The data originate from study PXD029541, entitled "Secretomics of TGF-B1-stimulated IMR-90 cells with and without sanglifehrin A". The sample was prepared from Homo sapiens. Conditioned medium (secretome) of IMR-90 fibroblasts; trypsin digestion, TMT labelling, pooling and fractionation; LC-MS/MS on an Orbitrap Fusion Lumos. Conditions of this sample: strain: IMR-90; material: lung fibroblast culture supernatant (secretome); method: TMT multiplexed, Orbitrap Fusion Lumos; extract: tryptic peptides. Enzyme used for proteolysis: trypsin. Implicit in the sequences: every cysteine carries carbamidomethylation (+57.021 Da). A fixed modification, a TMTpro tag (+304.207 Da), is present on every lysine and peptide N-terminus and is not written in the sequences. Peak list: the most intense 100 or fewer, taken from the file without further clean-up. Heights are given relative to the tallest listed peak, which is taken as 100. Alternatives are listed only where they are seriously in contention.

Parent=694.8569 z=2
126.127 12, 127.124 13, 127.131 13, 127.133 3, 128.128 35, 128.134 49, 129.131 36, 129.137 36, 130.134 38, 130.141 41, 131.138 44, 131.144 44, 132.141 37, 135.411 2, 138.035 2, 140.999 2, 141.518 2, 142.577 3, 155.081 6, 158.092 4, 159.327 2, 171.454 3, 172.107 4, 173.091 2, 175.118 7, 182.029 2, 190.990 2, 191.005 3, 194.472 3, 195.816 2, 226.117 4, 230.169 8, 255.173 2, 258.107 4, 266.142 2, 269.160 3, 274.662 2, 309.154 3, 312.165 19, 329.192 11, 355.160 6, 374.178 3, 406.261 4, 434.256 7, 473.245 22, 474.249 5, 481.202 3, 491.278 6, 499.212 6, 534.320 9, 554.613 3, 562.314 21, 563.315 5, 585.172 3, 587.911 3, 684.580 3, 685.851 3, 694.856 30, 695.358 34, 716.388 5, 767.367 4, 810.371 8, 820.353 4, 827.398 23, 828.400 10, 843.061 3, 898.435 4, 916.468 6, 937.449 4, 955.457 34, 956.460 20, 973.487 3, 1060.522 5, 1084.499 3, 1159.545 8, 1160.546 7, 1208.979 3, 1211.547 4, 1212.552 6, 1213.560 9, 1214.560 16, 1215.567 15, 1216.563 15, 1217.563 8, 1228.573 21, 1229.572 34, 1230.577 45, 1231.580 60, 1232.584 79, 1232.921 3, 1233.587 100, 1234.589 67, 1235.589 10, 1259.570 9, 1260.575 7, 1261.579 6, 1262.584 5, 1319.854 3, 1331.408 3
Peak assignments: 175.118 (y1), 329.192 (y3), 473.245 (y5), 827.398 (y9), 898.435 (y10), 955.457 (y11), 434.256 (b1), 491.278 (b2), 562.314 (b3), 716.388 (b5), 916.468 (b7), 973.487 (b8), 1060.522 (b9), 158.092 (y1-NH3), 312.165 (y3-NH3), 810.371 (y9-NH3), 937.449 (y11-H2O), 406.261 (a1), 534.320 (a3), 685.851 (precursor-H2O(2+)), 694.856 (precursor(2+)), 226.117 (int GAP), 258.107 (int GAE), 355.160 (int PGAE), 499.212 (int PGAEGS), 126.127 (reporter ion), 127.124 (reporter ion), 127.131 (reporter ion), 127.133 (reporter ion), 128.128 (reporter ion), 128.134 (reporter ion), 129.131 (reporter ion), 129.137 (reporter ion), 130.134 (reporter ion), 130.141 (reporter ion), 131.138 (reporter ion), 131.144 (reporter ion), 132.141 (reporter ion), 474.249 (y5 13C), 563.315 (b3 13C), 695.358 (precursor(2+) 13C), 828.400 (y9 13C), 956.460 (y11 13C)
Best match: EGAPGAEGSPGR
ID confidence: almost certain
Modified residues: only the fixed ones
Chemical formula: C51[13C]7H94N16[15N]2O21
Calculated mass: 1387.7016 Da
Precursor mass error: -1.7 ppm
Intensity explained: 53%
Bond coverage: 8 of 11
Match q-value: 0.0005
Protein match: Collagen alpha-1(I) chain (COL1A1, P02452)
Residues: 1015-1026
Species: Homo sapiens